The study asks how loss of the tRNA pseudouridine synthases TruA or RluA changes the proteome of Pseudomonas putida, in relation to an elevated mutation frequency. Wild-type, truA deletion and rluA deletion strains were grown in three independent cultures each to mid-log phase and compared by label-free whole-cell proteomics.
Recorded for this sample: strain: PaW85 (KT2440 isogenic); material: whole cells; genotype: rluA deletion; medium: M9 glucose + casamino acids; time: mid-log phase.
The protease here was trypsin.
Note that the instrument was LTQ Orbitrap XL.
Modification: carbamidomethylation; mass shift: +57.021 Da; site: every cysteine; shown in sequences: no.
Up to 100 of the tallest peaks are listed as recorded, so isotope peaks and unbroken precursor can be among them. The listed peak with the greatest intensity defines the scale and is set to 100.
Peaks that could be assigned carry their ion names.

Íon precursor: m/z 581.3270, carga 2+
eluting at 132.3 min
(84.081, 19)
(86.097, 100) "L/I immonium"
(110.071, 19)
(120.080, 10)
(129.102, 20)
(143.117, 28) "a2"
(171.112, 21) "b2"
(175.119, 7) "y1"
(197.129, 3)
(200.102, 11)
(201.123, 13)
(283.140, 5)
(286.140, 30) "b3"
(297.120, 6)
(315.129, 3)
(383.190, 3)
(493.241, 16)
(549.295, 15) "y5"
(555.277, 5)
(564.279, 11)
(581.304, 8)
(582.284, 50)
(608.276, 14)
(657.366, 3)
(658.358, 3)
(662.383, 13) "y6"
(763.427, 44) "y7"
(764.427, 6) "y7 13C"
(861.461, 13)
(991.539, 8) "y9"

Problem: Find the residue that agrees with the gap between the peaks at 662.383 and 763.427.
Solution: Observed difference: 101.044. Matching residue: threonine (T). Residue mass: 101.048.

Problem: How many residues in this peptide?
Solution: Number of residues: 11.

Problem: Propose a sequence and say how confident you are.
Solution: GLDITLTTTAR [99%]

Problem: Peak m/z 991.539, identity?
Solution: The m/z 991.539 peak is y9, meaning the last 9 residues (DITLTTTAR), charge 1+.

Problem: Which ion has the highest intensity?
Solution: m/z 86.097 is assigned as L/I immonium, that is, the immonium ion of leucine or isoleucine.